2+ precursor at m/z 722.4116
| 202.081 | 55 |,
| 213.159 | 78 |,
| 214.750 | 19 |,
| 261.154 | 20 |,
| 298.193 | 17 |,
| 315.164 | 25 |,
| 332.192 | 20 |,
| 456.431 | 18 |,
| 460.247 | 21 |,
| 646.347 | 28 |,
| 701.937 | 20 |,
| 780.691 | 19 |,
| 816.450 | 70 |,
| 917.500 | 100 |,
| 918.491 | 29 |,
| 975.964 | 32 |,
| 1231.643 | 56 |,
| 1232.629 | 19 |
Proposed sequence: LVSNLTGLSVQANK (99%)
Molecular formula: C62H110N18O21
Calculated monoisotopic mass: 1442.8093 Da
Error: -0.4 ppm
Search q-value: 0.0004
Protein match: 2-isopropylmalate synthase (leuA, B1XLQ9)
Position in protein: 289-302
Measured neutral mass: 1442.809 Da
Order not shown by the fragments: L1-V2, S3-L5, G7-L8, S9-V10, N13-K14
Explained peaks: {"261.154": "y2", "332.192": "y3", "460.247": "y4", "646.347": "y6", "816.450": "y8", "917.500": "y9", "1231.643": "y12", "213.159": "b2", "315.164": "y3-NH3", "202.081": "int(SN)"}

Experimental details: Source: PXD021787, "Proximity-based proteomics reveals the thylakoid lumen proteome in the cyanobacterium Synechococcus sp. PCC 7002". Organisms in this study: Synechococcus sp. and Picosynechococcus sp. PCC 7002. Sample conditions: strain: PCC 7002; material: cells; medium: A+ medium, 37 °C, continuous light; treatment: biotin-phenol 2.5 mM 30 min then H2O2 10 mM 1 min (APEX2 labelling); extract: streptavidin enrichment of biotinylated proteins, on-bead trypsin digest. enzyme=trypsin. Instrument of acquisition: Q Exactive HF-X. Note that fragments of known charge are reported as if singly charged.